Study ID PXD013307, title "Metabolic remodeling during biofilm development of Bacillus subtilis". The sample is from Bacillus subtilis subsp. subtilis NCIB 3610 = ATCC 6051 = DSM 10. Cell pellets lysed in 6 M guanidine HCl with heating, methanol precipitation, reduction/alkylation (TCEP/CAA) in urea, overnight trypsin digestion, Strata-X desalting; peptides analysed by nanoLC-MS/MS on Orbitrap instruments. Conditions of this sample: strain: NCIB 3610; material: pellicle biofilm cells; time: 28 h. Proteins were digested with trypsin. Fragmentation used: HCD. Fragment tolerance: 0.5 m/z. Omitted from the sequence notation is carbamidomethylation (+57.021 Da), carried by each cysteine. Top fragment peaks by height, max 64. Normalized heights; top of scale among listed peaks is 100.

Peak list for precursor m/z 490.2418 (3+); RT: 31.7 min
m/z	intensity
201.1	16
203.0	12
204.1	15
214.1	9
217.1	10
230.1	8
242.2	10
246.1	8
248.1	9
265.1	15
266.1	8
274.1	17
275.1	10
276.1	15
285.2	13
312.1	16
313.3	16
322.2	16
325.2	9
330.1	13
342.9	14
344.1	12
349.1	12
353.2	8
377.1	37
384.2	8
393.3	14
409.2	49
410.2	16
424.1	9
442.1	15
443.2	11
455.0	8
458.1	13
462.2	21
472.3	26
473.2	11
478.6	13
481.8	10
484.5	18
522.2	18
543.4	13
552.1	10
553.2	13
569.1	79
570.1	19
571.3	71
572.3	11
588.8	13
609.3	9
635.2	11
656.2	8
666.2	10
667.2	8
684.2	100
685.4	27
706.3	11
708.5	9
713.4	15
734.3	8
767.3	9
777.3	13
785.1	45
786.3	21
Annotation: a2 214.1, b2 242.2, a3 or y4++ 285.2, b3 313.3, y2 322.2, y6++ or b7++ 393.3, y3 409.2, y3 isotope 410.2, b5-H2O 553.2, y4 569.1, y4 isotope 570.1, b5 571.3, b5 isotope 572.3, y5 or b6 684.2, y6 785.1, y6 isotope 786.3
Interpretation: KLAEELTDCSFR - very high
Monoisotopic mass: 1467.7028 Da | Bonds covered: 7 of 11 | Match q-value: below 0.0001 | From protein: Uncharacterized EAL-domain containing protein YkuI (ykuI, O35014) | Location: 300-311 | Organism: Bacillus subtilis | Order not shown by the fragments: K1-L2, T7-D8, F11-R12